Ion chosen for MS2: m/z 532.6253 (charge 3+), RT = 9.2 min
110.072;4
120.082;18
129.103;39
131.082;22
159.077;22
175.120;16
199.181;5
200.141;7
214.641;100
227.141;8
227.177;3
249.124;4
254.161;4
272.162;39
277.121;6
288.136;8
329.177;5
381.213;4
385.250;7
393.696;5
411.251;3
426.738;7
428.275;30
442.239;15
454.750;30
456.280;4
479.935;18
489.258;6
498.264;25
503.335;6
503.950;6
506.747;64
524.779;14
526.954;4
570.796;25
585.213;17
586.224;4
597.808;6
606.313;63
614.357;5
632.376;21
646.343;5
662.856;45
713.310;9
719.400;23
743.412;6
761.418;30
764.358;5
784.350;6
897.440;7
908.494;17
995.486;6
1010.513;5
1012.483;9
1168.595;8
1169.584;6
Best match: SALLAKPEENDPRR (prob. 99%)
Molecular formula: C67H114N22O23; Error: +7.1 ppm; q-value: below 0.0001; Protein match: D-tagatose-1,6-bisphosphate aldolase subunit GatY (DEACI_1561, A0A8S0W2R3); Position in protein: 245-258; Taxon: Acididesulfobacillus acetoxydans; Neutral mass: 1594.854 Da; Residues whose order the peaks leave open: S1-A2, P7-E8, N10-D11, P12-R13
Fragment assignments: a2 (131.082) | b2 (159.077) | y1 (175.120) | internal LL-CO (199.181) | internal AK (200.141) | y3++ (214.641) | internal LL (227.177) | internal PR (254.161) | b3 (272.162) | y5++ (329.177) | b4 (385.250) | y6++ (393.696) | y3-NH3 (411.251) | y3 (428.275) | y11+++ (442.239) | b5 (456.280) | y12+++ (479.935) | y8++ (506.747) | p-NH3+++ (526.954) | y9++ (570.796) | y10++ (606.313) | y11++ (662.856) | y12++ (719.400) | y8 (1012.483) | b11 (1168.595)

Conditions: Organism of origin: Acididesulfobacillus acetoxydans. Experimental condition: strain: DSM 29876; material: cells; medium: anoxic basal medium with glycerol and yeast extract; time: mid-exponential phase; treatment: sulfate as electron acceptor (20 mM sulfate). Digestion: trypsin. For these measurements the instrument was Orbitrap Exploris 480 and fragmentation was done by HCD.